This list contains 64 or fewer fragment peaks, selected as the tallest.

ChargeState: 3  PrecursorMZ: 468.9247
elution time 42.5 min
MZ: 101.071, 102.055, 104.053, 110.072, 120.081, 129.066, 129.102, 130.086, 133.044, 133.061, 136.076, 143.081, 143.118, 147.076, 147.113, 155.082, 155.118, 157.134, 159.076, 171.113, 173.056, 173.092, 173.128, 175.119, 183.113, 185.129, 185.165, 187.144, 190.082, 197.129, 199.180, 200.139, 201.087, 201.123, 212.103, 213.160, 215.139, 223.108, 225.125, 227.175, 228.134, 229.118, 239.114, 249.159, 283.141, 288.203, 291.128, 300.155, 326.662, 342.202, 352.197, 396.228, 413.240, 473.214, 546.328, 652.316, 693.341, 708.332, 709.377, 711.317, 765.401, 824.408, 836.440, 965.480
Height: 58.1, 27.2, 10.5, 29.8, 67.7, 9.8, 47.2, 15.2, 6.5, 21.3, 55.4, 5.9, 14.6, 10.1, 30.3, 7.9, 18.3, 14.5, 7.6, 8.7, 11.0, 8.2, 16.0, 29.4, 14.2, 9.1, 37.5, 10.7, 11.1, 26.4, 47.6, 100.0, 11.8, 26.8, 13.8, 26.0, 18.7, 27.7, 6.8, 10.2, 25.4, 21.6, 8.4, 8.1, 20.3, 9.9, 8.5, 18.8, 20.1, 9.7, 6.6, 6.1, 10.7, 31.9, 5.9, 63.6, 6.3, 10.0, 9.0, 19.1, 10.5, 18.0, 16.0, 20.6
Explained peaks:
- y1, 175.119
- y5, 652.316
- y5²⁺, 326.662
- y6, 765.401
- y7, 836.440
- y8, 965.480
- b1, 129.066
- b2, 228.134
- a1, 101.071
- a2, 200.139
- VEA internal, 300.155
- IVE internal, 342.202
- IVEA internal, 413.240
- Imm-E, 102.055
- Imm-H, 110.072
Best hit: (+57.02)-AVIVEALPHNER
Probability: 80%
Lower-ranked matches: something unlisted [20%]

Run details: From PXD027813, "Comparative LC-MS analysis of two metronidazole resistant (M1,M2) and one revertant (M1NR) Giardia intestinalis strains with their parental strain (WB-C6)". The sample was sourced from Giardia lamblia ATCC 50803. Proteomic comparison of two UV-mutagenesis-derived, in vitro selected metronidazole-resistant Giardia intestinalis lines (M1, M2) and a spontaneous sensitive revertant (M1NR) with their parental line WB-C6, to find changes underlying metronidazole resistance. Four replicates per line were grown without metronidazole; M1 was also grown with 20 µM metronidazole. Digestion protease: trypsin. The measurements used Q Exactive Plus as the mass spectrometer and HCD for fragmentation.